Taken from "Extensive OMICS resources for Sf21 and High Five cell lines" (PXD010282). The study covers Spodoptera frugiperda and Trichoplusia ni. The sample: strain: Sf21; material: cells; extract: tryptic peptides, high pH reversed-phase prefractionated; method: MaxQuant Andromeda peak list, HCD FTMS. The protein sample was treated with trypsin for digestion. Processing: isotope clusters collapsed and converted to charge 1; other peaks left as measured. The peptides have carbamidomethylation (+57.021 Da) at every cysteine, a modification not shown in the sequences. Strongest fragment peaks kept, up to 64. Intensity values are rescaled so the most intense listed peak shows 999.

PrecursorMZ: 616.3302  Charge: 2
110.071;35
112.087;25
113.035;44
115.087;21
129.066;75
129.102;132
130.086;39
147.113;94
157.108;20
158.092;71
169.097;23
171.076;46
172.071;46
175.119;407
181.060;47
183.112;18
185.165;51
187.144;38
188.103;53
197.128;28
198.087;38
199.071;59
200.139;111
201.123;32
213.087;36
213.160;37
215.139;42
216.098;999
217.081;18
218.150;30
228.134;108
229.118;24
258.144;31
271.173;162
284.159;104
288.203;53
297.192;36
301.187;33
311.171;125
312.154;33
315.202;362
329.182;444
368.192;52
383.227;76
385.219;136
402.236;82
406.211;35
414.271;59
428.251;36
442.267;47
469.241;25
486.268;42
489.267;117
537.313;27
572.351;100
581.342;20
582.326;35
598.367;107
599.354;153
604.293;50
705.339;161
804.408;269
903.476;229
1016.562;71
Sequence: TNIVVTDSSPAK (confidence 99%)
Modifications: none | Monoisotopic mass: 1230.6456 Da | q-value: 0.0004 | Precursor neutral mass: 1230.646 Da | Order taken from the database: T1-N2
Peak labels:
  129.10 y(1)-H2O
  130.09 y(1)-NH3
  147.11 y(1)
  169.10 int(PA)
  185.17 int(IV-CO)
  188.10 a(2)
  198.09 b(2)-H2O
  199.07 b(2)-NH3
  200.14 y(2)-H2O
  201.12 y(2)-NH3
  213.16 int(IV)
  216.10 b(2)
  217.08 int(TD)
  218.15 y(2)
  228.13 int(NI)
  297.19 y(3)-H2O
  301.19 a(3)
  311.17 b(3)-H2O
  312.15 b(3)-NH3
  315.20 y(3)
  329.18 b(3)
  402.24 y(4)
  428.25 b(4)
  489.27 y(5)
  604.29 y(6)
  705.34 y(7)
  804.41 y(8)
  903.48 y(9)
  1016.56 y(10)